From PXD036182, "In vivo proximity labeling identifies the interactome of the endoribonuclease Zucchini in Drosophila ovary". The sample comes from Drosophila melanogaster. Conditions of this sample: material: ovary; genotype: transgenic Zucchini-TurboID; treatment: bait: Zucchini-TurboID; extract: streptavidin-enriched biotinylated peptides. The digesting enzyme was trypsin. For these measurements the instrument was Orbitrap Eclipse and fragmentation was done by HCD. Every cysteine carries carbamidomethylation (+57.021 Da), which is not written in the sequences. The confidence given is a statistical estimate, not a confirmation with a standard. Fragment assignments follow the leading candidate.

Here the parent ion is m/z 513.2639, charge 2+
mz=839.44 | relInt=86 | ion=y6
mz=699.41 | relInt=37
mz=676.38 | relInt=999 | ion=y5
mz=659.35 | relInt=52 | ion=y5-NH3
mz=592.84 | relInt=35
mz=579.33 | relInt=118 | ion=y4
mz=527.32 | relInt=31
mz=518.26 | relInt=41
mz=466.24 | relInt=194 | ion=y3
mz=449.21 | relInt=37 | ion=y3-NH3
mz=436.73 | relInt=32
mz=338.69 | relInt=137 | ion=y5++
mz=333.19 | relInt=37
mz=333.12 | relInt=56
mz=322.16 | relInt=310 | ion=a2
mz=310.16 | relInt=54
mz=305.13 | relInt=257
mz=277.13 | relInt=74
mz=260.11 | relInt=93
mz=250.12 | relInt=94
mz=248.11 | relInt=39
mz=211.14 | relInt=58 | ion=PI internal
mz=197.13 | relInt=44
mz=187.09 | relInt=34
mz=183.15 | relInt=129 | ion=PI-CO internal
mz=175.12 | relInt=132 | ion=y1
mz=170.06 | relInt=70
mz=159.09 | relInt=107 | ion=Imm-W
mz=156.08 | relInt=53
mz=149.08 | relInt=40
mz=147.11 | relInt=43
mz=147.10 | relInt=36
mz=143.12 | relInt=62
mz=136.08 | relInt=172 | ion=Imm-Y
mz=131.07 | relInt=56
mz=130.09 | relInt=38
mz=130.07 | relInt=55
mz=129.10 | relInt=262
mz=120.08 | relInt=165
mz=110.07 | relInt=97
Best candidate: WYPIYQR, 0.99
Precursor mass error: +0.2 ppm | Share of listed intensity explained: 57% | Organism: Drosophila melanogaster | Precursor neutral mass: 1024.513 Da | Residues whose order the peaks leave open: Y5-Q6